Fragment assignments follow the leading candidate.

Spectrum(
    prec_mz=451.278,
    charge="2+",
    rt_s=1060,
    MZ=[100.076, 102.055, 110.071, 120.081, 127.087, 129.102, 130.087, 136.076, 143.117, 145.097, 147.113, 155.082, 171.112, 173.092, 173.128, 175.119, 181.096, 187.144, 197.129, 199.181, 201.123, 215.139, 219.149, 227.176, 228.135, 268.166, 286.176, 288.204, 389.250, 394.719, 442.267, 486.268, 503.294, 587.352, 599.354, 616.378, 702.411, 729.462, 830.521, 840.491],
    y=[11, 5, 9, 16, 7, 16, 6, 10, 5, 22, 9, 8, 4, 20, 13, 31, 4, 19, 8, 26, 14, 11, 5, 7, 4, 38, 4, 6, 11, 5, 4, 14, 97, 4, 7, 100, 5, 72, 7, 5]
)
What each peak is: {"y1": 175.12, "y2": 288.20, "y3": 389.25, "y4": 503.29, "y5": 616.38, "y6": 729.46, "b2": 173.09, "b3": 286.18, "y4-17": 486.27, "y5-17": 599.35, "b2-18": 155.08, "b3-18": 268.17, "a2": 145.10, "internal TL-28": 187.14, "internal TL-18": 197.13, "internal LI-28": 199.18, "internal TL": 215.14, "internal LI": 227.18, "internal IN": 228.14, "internal TLIN": 442.27}
Candidates, best first:
#1 ATLINTIR | 99%
Mods: none
Formula: C39H72N12O12
Theoretical neutral mass: 900.5393 Da
Cleavages seen: 6 of 7

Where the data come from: Sample species: Vibrio cholerae O1 biovar El Tor str. N16961. Sample conditions: strain: N16961; material: membrane fraction; fraction: gel band 10. Proteins were subjected to digestion with trypsin. Instrument = Orbitrap Fusion Lumos.